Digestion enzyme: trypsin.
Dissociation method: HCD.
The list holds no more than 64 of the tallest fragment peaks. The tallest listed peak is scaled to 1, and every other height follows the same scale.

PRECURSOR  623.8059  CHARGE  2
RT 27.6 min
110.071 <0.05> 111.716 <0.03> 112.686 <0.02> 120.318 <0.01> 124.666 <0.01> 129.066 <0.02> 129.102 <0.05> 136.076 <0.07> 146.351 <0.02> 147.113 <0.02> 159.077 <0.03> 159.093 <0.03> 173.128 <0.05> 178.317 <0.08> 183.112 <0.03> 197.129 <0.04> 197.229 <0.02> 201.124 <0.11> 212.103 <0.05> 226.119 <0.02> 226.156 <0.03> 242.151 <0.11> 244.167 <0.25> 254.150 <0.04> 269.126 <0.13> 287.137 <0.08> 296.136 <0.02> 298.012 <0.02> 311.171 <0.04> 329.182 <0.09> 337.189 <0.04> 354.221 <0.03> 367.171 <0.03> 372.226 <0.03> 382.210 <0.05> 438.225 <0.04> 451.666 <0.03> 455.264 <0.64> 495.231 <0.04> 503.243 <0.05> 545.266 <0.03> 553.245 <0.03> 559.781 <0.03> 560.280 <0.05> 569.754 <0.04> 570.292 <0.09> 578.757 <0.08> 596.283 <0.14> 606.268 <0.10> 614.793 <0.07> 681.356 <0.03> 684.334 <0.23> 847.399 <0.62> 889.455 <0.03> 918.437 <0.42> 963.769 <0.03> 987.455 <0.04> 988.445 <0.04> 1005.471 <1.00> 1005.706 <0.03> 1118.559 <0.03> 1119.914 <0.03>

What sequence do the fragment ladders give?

The precursor's neutral mass is 1245.597 Da, given m/z 623.8059 and charge 2+.

Starting from water plus a proton (19.018), the y series reads from the C-terminus:
y1 147.113: +128.095 = K
y2 244.167: +97.054 = P
y4 455.264: +211.097 = a gap that fits N + P (order open)
y5 570.292: +115.028 = D
y6 684.334: +114.042 = N
y7 847.399: +163.065 = Y
y8 918.437: +71.038 = A
y9 1005.471: +87.034 = S
y10 1118.559: +113.088 = L/I
Mass difference, last y ion to MH+: 128.05 = a gap that fits Q, or A + G (order open)

Beginning at a proton (1.007), read the b ions from the N-terminus:
b? 129.066: +128.059 = a gap that fits Q, or A + G (order open)
b? 242.151: +113.085 = L/I
b? 329.182: +87.031 = S

These singly charged ions give only part of the sequence: (128.059 Da)LSAYND(211.097 Da)PK. Each L may be isoleucine.

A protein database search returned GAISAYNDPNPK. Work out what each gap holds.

GA weighs 128.059, for the gap of 128.059.
PN weighs 211.096, for the gap of 211.097.
Whole peptide: calculated 1245.599 Da, measured 1245.597.

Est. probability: 99%
Identified fragments:
- 1005.471: y(9)
- 455.264: y(4)
- 847.399: y(7)
- 918.437: y(8)
- 244.167: y(2)
- 684.334: y(6)
- 242.151: b(3)
- 201.124: internal IS
- 329.182: b(4)
- 570.292: y(5)
- 136.076: Imm-Y
- 212.103: internal PN
- 382.210: b(5)-H2O
- 173.128: internal IS-CO
- 129.102: y(1)-H2O
- 503.243: y(9)++
- 311.171: b(4)-H2O
- 987.455: y(9)-H2O
- 988.445: y(9)-NH3
- 159.077: internal SA
- 559.781: y(10)++
- 1118.559: y(10)
- 183.112: internal IS-H2O
- 226.156: y(2)-H2O
- 147.113: y(1)
- 129.066: b(2)